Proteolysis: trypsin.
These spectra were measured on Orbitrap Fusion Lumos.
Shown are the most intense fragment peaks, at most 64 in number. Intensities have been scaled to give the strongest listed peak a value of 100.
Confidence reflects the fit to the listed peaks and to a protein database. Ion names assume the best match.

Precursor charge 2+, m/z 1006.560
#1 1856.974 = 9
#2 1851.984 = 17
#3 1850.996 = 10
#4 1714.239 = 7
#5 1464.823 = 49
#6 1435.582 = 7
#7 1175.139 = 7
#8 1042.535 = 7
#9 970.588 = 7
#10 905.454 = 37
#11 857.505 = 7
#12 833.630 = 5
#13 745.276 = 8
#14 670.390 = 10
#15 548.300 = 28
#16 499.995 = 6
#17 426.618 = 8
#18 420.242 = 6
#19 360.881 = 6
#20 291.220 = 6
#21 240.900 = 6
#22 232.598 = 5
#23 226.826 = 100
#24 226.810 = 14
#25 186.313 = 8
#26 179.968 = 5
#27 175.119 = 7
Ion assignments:
y1 +R	175.119
y6	670.390
y9 +WGE	1042.535
y13	1464.823
b3 +(tmtpro)-AGD	548.300
b6 +PVI	857.505
b7 +L	970.588
Possible peptides:
- (tmtpro)-AGDPVILWGEGLPVER - probable
PTMs: a TMTpro tag on the N-terminus; Theoretical neutral mass: 2011.1063 Da; Bond coverage: 5 of 15; Order not shown by the fragments: A1-D3, P4-I6, W8-E10, G11-E15